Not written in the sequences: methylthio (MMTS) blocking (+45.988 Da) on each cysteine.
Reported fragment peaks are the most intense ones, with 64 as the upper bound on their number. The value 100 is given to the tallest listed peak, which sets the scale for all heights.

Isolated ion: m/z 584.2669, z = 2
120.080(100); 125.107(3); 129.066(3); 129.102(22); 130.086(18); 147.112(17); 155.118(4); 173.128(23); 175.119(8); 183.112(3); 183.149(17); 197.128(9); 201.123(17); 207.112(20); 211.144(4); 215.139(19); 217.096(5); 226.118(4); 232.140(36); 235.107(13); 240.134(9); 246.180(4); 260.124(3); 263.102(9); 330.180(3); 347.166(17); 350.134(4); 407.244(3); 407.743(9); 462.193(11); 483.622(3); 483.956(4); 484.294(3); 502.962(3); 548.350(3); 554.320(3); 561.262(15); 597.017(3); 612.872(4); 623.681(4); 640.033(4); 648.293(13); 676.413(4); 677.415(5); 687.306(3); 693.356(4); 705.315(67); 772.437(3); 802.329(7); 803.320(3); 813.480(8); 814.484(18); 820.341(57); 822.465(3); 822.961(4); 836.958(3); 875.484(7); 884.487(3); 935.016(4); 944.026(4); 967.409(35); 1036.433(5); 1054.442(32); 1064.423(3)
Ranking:
- LSFDGSVDDGR 99%
Calculated mass: 1166.5204 Da
Share of listed intensity explained: 67%
Interpreted peaks: immonium F = 120.08; a2 = 173.13; y1 = 175.12; b2-H2O = 183.11; b2 = 201.12; internal SF-CO = 207.11; internal SF-H2O = 217.10; y2 = 232.14; internal SF = 235.11; internal FD = 263.10; b3-H2O = 330.18; y3 = 347.17; internal SFD = 350.13; y4 = 462.19; y5 = 561.26; y6 = 648.29; y7-H2O = 687.31; y7 = 705.32; y8-H2O = 802.33; y8-NH3 = 803.32; y8 = 820.34; y9 = 967.41; y10-H2O = 1036.43; y10 = 1054.44

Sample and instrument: This one is from Marchantia polymorpha. The protease used was trypsin. Instrument and fragmentation method: Orbitrap Exploris 480, HCD.